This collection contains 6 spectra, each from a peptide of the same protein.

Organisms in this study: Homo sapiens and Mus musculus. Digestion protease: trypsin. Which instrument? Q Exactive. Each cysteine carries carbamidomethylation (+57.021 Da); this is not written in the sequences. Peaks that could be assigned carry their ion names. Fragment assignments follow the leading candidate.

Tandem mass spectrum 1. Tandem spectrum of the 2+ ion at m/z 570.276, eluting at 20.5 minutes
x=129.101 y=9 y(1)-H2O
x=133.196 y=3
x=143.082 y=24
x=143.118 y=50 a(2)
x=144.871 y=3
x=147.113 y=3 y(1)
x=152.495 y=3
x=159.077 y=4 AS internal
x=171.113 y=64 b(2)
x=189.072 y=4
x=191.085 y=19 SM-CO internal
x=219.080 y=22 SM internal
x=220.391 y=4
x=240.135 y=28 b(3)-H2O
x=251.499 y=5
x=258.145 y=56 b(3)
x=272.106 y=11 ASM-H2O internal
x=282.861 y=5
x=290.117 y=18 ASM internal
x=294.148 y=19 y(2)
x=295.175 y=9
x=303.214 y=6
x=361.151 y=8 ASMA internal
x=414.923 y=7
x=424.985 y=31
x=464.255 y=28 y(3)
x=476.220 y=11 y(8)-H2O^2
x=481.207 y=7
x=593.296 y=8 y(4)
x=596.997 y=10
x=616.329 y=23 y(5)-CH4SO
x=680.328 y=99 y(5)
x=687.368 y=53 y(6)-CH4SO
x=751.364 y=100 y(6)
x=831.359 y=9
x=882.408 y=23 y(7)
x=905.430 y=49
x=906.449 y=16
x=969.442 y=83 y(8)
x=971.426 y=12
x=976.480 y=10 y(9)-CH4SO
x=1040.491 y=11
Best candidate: VASMASEK[Acetyl]M[Oxidation]K (prob. 0.90)

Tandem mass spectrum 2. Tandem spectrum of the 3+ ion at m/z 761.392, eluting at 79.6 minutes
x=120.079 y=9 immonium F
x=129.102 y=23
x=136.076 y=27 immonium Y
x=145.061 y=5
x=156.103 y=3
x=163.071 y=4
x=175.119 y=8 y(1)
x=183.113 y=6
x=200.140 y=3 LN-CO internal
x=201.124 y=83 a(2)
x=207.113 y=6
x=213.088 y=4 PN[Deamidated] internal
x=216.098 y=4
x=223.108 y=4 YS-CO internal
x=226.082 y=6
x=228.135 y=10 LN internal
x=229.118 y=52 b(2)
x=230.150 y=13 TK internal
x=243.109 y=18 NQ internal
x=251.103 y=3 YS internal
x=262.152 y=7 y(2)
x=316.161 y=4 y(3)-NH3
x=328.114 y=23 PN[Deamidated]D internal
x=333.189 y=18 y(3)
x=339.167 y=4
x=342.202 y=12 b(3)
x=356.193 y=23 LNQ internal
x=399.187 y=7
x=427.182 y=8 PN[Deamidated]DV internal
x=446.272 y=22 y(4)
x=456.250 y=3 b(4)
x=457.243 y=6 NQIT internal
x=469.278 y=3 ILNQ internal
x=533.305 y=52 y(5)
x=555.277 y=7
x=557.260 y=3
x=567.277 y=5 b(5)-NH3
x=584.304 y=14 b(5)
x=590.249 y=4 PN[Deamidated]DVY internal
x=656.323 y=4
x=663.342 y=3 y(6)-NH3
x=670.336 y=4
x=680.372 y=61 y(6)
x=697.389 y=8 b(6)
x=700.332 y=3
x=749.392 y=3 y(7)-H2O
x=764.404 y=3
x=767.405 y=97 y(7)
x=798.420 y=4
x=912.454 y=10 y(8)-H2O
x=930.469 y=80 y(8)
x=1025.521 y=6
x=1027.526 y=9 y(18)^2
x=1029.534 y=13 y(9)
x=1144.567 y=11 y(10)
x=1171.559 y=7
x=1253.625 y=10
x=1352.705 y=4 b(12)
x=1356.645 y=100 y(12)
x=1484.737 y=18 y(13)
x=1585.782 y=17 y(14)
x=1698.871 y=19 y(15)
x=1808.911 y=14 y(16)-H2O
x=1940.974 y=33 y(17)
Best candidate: DILNQITKPN[Deamidated]DVYSFSLASR (prob. 0.95)

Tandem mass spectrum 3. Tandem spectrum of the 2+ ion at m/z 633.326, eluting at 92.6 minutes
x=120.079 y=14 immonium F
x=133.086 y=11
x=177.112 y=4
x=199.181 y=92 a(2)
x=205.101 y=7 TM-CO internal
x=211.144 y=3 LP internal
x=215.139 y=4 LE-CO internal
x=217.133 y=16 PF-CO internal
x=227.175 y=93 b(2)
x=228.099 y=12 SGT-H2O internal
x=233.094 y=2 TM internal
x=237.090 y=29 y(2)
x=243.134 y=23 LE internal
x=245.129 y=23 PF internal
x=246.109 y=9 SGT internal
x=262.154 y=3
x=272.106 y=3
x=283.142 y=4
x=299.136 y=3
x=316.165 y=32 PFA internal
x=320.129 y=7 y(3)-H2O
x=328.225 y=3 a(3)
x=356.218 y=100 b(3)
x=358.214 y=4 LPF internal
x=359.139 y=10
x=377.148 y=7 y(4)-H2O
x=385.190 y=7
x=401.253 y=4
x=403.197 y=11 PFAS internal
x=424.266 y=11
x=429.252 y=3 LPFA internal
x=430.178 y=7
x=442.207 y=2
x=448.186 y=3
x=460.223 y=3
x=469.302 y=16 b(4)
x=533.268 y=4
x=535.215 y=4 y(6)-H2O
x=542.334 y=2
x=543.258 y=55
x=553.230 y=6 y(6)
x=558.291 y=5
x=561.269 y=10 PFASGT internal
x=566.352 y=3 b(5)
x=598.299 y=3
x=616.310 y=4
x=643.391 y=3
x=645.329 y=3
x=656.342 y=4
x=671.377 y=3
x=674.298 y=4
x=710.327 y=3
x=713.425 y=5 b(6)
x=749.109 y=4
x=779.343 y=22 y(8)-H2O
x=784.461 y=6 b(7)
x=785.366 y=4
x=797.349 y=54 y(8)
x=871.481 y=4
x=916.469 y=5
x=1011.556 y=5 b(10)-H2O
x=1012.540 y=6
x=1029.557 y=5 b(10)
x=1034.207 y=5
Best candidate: ILELPFASGTMS (prob. 0.99)

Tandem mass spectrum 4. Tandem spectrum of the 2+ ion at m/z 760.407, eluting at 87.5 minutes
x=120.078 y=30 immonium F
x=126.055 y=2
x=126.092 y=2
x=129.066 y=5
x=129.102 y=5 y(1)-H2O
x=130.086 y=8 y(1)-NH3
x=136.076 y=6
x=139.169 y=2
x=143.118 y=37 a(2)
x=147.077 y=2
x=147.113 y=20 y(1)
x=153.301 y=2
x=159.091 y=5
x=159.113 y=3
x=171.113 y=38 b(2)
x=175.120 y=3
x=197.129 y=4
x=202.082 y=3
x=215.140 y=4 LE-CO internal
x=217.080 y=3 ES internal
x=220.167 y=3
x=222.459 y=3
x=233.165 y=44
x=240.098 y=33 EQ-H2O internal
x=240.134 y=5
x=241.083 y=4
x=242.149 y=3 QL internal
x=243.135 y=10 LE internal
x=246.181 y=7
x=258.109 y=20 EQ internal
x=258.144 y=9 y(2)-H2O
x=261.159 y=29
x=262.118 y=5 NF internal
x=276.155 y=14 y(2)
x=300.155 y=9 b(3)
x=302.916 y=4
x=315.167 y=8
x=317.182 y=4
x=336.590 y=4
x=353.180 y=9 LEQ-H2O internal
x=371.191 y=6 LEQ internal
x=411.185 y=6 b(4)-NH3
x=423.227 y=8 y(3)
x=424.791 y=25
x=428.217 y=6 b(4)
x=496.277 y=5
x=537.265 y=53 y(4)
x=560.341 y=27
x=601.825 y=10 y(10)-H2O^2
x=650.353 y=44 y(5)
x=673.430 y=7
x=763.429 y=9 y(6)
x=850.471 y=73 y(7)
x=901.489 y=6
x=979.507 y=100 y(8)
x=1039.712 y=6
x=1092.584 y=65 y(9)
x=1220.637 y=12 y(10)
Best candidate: GLEQLESIINFEK (prob. 0.99)

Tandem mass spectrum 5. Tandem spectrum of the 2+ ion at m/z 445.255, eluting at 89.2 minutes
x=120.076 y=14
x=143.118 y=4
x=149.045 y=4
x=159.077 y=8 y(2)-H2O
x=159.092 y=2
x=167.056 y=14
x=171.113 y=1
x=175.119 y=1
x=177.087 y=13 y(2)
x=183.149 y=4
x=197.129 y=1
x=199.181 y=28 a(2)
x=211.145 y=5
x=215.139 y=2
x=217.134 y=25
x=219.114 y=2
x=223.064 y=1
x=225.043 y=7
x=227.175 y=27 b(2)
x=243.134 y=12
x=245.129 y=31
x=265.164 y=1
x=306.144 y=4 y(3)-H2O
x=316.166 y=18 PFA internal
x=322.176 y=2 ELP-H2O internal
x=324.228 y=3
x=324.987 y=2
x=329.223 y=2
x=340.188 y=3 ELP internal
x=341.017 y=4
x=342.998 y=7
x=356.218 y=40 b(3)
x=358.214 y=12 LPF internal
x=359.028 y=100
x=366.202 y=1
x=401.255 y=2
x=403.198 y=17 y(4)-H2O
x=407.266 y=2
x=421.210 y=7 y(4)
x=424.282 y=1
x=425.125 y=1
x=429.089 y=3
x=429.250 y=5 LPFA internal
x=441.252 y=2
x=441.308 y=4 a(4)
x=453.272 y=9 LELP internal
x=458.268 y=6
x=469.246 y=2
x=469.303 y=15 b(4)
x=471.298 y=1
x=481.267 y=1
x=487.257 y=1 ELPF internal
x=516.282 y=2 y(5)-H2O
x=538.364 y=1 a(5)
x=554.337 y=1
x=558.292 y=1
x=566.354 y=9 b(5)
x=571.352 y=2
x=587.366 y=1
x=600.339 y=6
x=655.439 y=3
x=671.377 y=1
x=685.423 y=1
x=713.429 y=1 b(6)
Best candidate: ILELPFAS (prob. 0.95)

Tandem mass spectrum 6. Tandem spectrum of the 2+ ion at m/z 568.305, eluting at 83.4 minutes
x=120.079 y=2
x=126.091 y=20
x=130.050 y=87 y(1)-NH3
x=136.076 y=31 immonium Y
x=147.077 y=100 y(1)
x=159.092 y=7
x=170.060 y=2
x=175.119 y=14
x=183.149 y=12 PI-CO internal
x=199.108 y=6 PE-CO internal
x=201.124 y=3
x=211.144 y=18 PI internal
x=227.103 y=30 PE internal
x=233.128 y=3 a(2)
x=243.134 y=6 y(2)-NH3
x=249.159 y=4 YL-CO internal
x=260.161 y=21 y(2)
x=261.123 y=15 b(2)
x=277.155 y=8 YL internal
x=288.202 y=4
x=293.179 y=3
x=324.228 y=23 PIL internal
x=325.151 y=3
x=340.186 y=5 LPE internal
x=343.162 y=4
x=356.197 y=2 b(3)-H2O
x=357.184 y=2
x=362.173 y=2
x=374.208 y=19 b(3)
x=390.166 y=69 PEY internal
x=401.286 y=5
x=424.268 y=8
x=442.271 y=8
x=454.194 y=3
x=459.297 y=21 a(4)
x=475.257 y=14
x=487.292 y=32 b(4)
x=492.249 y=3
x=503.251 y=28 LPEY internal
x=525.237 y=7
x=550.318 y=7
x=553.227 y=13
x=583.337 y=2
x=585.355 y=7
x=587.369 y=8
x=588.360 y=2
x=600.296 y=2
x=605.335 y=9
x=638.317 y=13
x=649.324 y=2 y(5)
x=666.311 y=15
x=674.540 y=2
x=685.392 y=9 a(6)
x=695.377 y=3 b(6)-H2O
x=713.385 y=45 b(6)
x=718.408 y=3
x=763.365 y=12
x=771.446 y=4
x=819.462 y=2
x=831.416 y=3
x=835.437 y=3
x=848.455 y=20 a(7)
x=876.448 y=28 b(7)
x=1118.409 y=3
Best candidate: YPILPEYLQ (prob. 0.99)

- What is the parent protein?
  Ovalbumin (SERPINB14, P01012, Gallus gallus).

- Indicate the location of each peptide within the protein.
  DILNQITKPNDVYSFSLASR (86-105), YPILPEYLQ (112-120), VASMASEKMK (220-229), ILELPFAS (230-237), ILELPFASGTMS (230-241), GLEQLESIINFEK (252-264).

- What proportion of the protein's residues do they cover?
  17% coverage, from 64 of 386 residues.